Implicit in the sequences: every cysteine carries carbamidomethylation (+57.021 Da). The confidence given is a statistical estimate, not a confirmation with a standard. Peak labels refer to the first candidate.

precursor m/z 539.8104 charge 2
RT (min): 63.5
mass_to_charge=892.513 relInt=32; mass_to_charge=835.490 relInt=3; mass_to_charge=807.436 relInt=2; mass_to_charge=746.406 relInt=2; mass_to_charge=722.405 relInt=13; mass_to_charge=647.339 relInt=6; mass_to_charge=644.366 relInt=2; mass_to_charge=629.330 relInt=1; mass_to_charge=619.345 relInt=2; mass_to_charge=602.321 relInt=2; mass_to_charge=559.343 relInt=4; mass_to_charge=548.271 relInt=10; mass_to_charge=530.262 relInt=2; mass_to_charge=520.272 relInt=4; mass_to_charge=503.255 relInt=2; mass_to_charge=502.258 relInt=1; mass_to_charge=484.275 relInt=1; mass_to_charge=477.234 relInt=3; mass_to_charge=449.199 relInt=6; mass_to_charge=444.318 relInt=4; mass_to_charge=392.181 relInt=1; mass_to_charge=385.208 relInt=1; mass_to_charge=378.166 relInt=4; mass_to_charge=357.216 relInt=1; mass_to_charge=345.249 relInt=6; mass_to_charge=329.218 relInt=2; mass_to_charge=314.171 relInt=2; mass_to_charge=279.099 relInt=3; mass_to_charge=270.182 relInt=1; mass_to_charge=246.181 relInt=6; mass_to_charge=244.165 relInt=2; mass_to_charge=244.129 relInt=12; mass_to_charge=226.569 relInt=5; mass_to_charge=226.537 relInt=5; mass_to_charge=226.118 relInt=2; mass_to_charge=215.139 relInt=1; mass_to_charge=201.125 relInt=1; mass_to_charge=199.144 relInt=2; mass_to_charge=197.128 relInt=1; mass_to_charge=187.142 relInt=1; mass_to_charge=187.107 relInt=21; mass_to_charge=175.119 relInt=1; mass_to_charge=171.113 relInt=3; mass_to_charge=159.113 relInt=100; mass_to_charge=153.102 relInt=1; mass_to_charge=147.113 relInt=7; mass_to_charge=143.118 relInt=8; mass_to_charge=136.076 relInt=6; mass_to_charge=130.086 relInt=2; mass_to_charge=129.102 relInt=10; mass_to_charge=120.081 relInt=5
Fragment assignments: 147.113 -> y_1 +K, 246.181 -> y_2 +V, 345.249 -> y_3 +V, 444.318 -> y_4 +V, 559.343 -> y_5 +D, 722.405 -> y_6 +Y, 835.490 -> y_7 +L, 892.513 -> y_8 +G, 187.107 -> b_2 +SV, 244.129 -> b_3 +G, 357.216 -> b_4 +L, 520.272 -> b_5 +Y, 129.102 -> y_1-H2O, 130.086 -> y_1-NH3, 226.118 -> b_3-H2O, 159.113 -> a_2, 329.218 -> a_4, 143.118 -> internal GL-CO, 171.113 -> internal GL, 199.144 -> internal VV, 270.182 -> internal VGL, 279.099 -> internal YD, 314.171 -> internal DVV, 378.166 -> internal YDV, 392.181 -> internal LYD, 477.234 -> internal YDVV, 136.076 -> immonium Y
Possible peptides:
- SVGLYDVVVK, very strong, 99%
Formula: C50H83N11O15 | Calculated monoisotopic mass: 1077.6070 Da | Precursor error: -0.7 ppm | Share of listed intensity explained: 80% | Bond coverage: 8 of 9 | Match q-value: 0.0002

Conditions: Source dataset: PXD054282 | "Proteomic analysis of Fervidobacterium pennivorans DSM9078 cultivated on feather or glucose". Sample origin: Fervidobacterium pennivorans DSM 9078. Recorded for this sample: strain: DSM 9078; genome: CP003260. enzyme=trypsin. Mass spectrometer: Orbitrap Exploris 480.